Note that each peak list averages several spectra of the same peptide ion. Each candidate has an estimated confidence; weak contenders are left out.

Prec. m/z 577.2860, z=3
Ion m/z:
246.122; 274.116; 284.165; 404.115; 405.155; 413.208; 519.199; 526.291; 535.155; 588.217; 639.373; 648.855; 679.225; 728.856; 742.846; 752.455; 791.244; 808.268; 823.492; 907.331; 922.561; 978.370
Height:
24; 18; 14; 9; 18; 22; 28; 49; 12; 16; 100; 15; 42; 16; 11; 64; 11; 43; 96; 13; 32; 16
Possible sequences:
* C(+57.02)LMNC(+57.02)EVAIILEHK (prob. 0.99)
Modifications: carbamidomethylation on C1 and carbamidomethylation on C5
Calculated mass: 1728.8361 Da
Interpreted peaks:
639.37 y5
823.49 y7
752.46 y6
526.29 y4
808.27 b6
679.23 b5
922.56 y8
519.20 b4
246.12 a2
413.21 y3
405.16 b3
274.12 b2
978.37 b8
728.86 y12++
284.17 y2
907.33 b7
535.16 internal MNC(+57.02)E
791.24 b6-NH3
404.12 internal NC(+57.02)E

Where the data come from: Organism(s): Zea mays. Fragmentation | CID.